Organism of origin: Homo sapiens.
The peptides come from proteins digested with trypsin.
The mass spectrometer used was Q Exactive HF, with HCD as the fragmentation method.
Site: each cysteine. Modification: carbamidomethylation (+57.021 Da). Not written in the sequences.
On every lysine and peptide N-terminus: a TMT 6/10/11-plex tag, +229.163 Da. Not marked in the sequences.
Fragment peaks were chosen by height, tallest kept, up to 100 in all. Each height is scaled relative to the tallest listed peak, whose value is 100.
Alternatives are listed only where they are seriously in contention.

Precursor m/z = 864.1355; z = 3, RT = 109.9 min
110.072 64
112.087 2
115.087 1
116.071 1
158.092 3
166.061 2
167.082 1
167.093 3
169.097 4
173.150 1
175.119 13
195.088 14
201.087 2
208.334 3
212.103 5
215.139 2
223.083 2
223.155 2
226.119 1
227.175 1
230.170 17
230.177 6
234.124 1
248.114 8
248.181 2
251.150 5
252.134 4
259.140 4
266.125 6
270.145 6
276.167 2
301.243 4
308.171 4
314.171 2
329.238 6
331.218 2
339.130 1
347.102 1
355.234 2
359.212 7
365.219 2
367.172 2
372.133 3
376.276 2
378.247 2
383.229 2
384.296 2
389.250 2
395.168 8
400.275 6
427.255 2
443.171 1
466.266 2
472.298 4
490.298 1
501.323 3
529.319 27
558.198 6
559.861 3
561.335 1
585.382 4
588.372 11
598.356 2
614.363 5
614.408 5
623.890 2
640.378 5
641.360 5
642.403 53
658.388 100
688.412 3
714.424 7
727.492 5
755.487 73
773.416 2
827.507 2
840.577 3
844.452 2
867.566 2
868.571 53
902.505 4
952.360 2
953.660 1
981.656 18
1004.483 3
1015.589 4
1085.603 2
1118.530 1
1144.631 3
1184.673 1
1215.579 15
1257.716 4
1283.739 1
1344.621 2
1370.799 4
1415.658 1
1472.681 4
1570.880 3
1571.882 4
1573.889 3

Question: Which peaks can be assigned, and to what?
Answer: 110.072: imm(H) | 112.087: imm(R-NH3) | 158.092: y1-NH3 | 167.093: int(HG-CO) | 169.097: int(PA) | 175.119: y1 | 195.088: int(HG) | 201.087: int(AE) | 212.103: int(PN) | 215.139: int(TL) | 223.155: int(LH-CO) | 227.175: int(LL) | 230.170: intact tag | 251.150: int(LH) | 252.134: int(PAT-H2O) | 259.140: y2-NH3 | 266.125: int(HGA) | 270.145: int(PAT) | 276.167: y2 | 301.243: a1 | 308.171: int(LHG) | 314.171: int(AEL) | 329.238: b1 | 347.102: int(CAD) | 372.133: int(PNC) | 383.229: int(PATL) | 389.250: y3 | 395.168: int(HGAE) | 400.275: b2 | 427.255: int(AELL) | 443.171: int(PNCA) | 490.298: y4 | 501.323: a3 | 529.319: b3 | 558.198: int(PNCAD) | 559.861: b8++ | 561.335: y5 | 588.372: b9++ | 614.408: a4 | 623.890: b10++ | 640.378: y6-H2O | 641.360: y6-NH3 | 642.403: b4 | 658.388: y6 | 688.412: b11++ | 727.492: a5 | 755.487: b5 | 773.416: y7 | 840.577: a6 | 844.452: y8 | 868.571: b6 | 953.660: a7 | 981.656: b7 | 1004.483: y9 | 1118.530: y10 | 1215.579: y11 | 1344.621: y12 | 1415.658: y13 | 1472.681: y14

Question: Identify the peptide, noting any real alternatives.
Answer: VAELLLLHGAEPNCADPATLTR (very strong, 99%)

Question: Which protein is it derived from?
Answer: Cyclin-dependent kinase inhibitor 2A (CDKN2A, P42771), residues 59 to 80; the same sequence is also encoded elsewhere (other genes: 1).

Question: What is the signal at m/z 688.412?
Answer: m/z 688.412: b11++, the first 11 residues (VAELLLLHGAE), charge 2+.

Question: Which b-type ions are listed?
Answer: b1, b2, b3, b4, b5, b6, b7, b8, b9, b10 and b11.

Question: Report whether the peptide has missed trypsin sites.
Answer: There are none.